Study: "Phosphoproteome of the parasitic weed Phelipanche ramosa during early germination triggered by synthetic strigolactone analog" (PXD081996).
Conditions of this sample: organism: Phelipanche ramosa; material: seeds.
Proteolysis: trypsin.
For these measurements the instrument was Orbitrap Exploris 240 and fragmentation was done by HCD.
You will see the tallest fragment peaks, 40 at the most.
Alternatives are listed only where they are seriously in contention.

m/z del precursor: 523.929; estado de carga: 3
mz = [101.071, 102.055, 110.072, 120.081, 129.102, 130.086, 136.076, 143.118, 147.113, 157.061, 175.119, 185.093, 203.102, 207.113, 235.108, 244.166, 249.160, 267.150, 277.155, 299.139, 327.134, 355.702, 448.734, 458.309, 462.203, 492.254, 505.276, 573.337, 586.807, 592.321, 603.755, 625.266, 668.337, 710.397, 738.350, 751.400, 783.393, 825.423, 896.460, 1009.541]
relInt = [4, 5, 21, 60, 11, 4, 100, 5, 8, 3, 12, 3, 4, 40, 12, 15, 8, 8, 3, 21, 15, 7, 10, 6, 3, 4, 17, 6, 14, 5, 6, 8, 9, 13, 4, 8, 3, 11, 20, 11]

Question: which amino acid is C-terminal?
Arginine, R.

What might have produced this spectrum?
1) AYYYLADHDVALR, 99%

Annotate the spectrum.
immonium H	110.072
immonium Y	136.076
y_1	175.119
a_2	207.113
b_2	235.108
internal YL-CO	249.160
internal YL	277.155
internal YY-CO	299.139
internal YY	327.134
y_6^2	355.702
y_8^2	448.734
y_4	458.309
y_9^2	505.276
y_5	573.337
y_10^2	586.807
y_11^2	668.337
y_6	710.397
y_7	825.423
y_8	896.460
y_9	1009.541

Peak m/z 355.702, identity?
The ion y_6^2 accounts for m/z 355.702: the last 6 residues (HDVALR), charge 2+.